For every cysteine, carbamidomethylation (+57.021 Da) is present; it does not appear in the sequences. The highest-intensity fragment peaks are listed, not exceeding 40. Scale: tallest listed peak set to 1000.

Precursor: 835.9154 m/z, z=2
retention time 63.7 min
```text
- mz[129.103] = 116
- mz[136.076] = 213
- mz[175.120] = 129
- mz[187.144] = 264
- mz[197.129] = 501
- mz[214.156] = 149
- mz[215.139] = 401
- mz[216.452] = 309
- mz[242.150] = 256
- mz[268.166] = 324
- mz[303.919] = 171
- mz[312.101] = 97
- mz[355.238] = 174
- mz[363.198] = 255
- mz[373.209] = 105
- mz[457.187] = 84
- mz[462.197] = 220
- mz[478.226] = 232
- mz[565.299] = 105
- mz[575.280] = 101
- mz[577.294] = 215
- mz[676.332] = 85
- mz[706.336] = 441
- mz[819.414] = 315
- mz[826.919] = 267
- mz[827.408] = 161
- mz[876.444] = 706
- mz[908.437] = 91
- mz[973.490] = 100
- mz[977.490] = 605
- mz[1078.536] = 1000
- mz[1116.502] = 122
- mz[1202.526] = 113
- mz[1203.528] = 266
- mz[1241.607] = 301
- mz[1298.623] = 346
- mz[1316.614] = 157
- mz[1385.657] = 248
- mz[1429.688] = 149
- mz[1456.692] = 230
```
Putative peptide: ITASGYTTGIEVDSTR
Confidence: confident, 99%
Calculated mass: 1669.8159 Da
Precursor mass error: +0.2 ppm
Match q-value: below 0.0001
Organism: Mus musculus
Peaks accounted for:
ion	m/z
y10	1078.54
y8	876.44
y9	977.49
b2-H2O	197.13
y6	706.34
b2	215.14
y12	1298.62
b3-H2O	268.17
y7	819.41
y11	1241.61
a2	187.14
y3	363.20
y13	1385.66
y4	478.23
y14	1456.69
y5	577.29
Y immonium	136.08
precursor-NH3(2+)	827.41
y1	175.12
b4	373.21
b6-H2O	575.28
b7-H2O	676.33

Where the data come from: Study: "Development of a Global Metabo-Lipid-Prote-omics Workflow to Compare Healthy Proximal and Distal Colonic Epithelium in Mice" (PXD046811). The sample was obtained from Mus musculus. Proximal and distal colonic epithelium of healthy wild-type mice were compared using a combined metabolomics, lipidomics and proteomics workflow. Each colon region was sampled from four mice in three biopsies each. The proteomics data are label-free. Experimental condition: genotype: wild type; health: healthy. Proteolysis was carried out with trypsin. Instrument = Q Exactive HF-X; fragmentation = HCD.